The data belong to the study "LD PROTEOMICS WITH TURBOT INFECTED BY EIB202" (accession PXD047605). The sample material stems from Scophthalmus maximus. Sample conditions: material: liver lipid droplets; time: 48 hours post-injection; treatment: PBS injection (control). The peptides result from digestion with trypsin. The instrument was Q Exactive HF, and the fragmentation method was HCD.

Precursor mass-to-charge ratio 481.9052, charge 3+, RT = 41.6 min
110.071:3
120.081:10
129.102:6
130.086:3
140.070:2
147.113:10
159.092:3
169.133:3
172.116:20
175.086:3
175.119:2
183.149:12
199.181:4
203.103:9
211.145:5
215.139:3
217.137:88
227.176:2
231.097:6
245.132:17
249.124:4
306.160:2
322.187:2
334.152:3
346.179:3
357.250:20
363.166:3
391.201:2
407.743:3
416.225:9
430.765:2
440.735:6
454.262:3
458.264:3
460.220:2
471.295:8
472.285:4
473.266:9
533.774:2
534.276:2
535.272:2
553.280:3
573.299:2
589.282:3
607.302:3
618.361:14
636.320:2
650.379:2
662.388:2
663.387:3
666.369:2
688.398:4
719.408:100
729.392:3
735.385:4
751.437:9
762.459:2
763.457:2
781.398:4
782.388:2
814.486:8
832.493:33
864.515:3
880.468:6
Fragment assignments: 175.119 y(1) +R, 416.225 y(4) +PSG, 553.280 y(5) +H, 666.369 y(6) +L, 781.398 y(7) +D, 391.201 y(7)²⁺, 880.468 y(8) +V, 440.735 y(8)²⁺, 533.774 y(9)²⁺ +W, 607.302 y(10)²⁺ +F, 231.097 b(2) +TE, 535.272 y(5)-H2O, 203.103 a(2), 110.071 imm H, 120.081 imm F, 159.092 imm W, 534.276 y(9)²⁺ 13C
Best hit: TEFWVDLHPSGR
Confidence: good
Molecular formula: C66H94N18O19 | Calculated mass: 1442.6943 Da | Precursor mass error: -0.3 ppm | Order taken from the database: T1-E2, P9-G11
Probably co-isolated: MLTFNPIK [z=2] - 147.113 y(1), 245.132 b(2), 346.179 b(3), 357.250 y(3), 471.295 y(4), 618.361 y(5), 719.408 y(6), 832.493 y(7)